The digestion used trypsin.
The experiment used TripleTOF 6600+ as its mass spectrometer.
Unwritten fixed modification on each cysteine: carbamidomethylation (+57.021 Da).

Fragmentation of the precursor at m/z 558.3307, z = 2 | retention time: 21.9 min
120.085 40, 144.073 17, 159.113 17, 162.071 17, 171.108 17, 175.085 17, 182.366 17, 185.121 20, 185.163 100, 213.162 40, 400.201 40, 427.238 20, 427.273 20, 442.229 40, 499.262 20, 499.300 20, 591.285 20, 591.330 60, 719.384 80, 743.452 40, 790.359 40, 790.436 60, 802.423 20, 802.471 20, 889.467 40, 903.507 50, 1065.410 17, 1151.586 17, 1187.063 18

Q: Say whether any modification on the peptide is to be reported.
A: No modification to report.

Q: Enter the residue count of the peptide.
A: Residue count: 10.

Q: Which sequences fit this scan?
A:
1. VILAQFAPTR 0.99

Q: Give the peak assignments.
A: 120.085 F immonium, 185.163 a2+, 213.162 b2+, 427.238 y4-NH3+, 591.330 y5+, 719.384 y6+, 743.452 b7+, 790.436 y7+, 903.507 y8+

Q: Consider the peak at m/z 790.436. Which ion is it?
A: The ion y7+ gives the peak at m/z 790.436; it corresponds to the last 7 residues (AQFAPTR), charge 1+.

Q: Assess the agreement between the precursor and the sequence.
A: Computed m/z 558.3322, giving -2.7 ppm error.

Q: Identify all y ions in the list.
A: y5, y6, y7 and y8.

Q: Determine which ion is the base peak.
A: m/z 185.163, ion a2+, the first 2 residues (VI), charge 1+, minus CO.